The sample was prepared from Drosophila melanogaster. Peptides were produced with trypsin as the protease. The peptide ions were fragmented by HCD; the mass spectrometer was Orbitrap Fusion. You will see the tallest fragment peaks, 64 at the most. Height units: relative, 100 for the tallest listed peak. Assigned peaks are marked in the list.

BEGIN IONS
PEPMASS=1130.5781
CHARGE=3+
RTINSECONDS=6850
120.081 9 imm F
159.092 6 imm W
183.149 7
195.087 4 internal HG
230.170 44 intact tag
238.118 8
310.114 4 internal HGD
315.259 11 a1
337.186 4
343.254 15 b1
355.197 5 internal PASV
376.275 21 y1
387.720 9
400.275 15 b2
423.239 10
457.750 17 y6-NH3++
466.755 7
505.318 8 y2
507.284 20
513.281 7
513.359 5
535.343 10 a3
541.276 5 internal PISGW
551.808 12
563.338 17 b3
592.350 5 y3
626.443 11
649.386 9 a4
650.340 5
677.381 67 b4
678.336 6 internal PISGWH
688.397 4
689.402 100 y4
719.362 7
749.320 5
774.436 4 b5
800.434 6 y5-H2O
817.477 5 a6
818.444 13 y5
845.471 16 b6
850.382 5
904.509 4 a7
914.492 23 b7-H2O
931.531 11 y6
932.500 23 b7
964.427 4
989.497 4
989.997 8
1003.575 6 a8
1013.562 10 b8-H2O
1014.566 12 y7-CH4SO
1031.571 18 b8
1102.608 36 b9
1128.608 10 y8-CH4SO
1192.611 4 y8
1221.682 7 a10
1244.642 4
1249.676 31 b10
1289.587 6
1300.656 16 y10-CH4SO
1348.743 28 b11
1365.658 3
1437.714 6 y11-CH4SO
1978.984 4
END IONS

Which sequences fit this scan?
(+229.16)-IGYNPASVAFVPISGWHGDNM(+15.99)LEPSEK(+229.16) (0.99)

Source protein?
Elongation factor 1-alpha 2 (eEF1alpha2, P05303), residues 181 to 207.

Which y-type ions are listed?
y1, y2, y3, y4, y5, y6 and y8.